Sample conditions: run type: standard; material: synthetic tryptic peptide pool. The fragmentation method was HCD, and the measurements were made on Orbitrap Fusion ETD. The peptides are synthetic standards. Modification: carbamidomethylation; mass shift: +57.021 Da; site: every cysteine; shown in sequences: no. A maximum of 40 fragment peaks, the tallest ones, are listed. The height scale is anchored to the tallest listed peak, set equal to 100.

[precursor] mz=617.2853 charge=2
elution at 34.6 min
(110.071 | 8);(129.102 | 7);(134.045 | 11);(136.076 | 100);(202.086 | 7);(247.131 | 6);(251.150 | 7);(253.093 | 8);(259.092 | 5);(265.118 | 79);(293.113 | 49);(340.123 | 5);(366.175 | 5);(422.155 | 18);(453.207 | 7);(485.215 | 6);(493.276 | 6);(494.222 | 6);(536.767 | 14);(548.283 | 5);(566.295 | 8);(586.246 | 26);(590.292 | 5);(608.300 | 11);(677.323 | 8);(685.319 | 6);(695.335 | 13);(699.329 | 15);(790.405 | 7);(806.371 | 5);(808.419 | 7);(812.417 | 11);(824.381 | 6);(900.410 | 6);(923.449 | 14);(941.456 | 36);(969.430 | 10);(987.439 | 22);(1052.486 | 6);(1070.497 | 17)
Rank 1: YEEILHDSLD
Confidence: 0.99
Not ruled out: nothing close
Modifications: none | Calculated mass: 1232.5561 Da | Error: -0.0 ppm | Cleavages seen: 8 of 9 | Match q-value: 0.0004 | Peptide ends: one end was not made by the enzyme | Order taken from the database: H6-D7
Explained peaks:
(110.071 | 8) imm. H;(129.102 | 7) ?;(134.045 | 11) y1;(136.076 | 100) imm. Y;(202.086 | 7) ?;(247.131 | 6) y2;(251.150 | 7) int. LH;(253.093 | 8) int. HD;(259.092 | 5) int. EE;(265.118 | 79) a2;(293.113 | 49) b2;(340.123 | 5) int. HDS;(366.175 | 5) int. LHD;(422.155 | 18) b3;(453.207 | 7) int. LHDS;(485.215 | 6) b8-H2O++;(493.276 | 6) int. EILH;(494.222 | 6) b8++;(536.767 | 14) ?;(548.283 | 5) ?;(566.295 | 8) ?;(586.246 | 26) y5;(590.292 | 5) ?;(608.300 | 11) ?;(677.323 | 8) ?;(685.319 | 6) ?;(695.335 | 13) ?;(699.329 | 15) y6;(790.405 | 7) ?;(806.371 | 5) ?;(808.419 | 7) ?;(812.417 | 11) y7;(824.381 | 6) ?;(900.410 | 6) b7;(923.449 | 14) y8-H2O;(941.456 | 36) y8;(969.430 | 10) b8-H2O;(987.439 | 22) b8;(1052.486 | 6) y9-H2O;(1070.497 | 17) y9